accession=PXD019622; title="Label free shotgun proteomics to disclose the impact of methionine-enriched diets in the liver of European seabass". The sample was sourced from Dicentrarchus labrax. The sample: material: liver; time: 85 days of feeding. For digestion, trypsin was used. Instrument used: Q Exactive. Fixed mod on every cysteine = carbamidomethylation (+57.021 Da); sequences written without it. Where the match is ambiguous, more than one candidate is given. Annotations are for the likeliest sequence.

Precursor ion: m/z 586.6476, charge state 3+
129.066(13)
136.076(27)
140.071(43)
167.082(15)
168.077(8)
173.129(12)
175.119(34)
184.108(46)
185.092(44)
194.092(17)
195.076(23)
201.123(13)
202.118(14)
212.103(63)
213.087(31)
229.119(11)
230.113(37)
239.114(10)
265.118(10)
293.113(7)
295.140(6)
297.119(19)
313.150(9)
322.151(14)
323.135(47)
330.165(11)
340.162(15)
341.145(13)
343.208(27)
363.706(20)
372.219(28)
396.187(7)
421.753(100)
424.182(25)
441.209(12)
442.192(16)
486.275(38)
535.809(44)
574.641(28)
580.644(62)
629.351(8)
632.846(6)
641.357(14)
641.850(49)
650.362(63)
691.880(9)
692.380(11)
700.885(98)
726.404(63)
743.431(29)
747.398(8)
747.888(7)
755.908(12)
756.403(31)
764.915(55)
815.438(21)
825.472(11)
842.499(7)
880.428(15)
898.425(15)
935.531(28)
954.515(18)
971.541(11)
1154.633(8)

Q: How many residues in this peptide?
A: Length: 15 residues.

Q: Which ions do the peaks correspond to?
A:
173.129  internal-TV-28
175.119  y1
201.123  internal-TV
202.118  a2
212.103  b2-18
213.087  b2-17
229.119  internal-VE
230.113  b2
330.165  internal-TVE
340.162  b3-18
341.145  b3-17
343.208  y3
363.706  y6-17^2
372.219  y6^2
421.753  y7^2
441.209  b4-18
442.192  b4-17
486.275  y8^2
535.809  y9^2
580.644  p-18^3
629.351  y5-17
641.357  y11-18^2
641.850  y11-17^2
650.362  y11^2
691.880  y12-18^2
692.380  y12-18^2 isotope
700.885  y12^2
726.404  y6-17
743.431  y6
747.888  b13-18^2
755.908  y13-18^2
756.403  y13-17^2
764.915  y13^2
815.438  y14^2
825.472  y7-17
842.499  y7
898.425  b8-18
954.515  y8-17
971.541  y8
1154.633  y10-17

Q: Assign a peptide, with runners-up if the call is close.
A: QTQTQTVEVPFRPAR, secure

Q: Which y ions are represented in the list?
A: y1, y3, y6, y7, y8, y9, y11, y12, y13 and y14.

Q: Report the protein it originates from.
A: Cytoplasmic aconitate hydratase (A0A8C4E7S4), residues 72 to 86 (not unique: other genes encoding it, 5).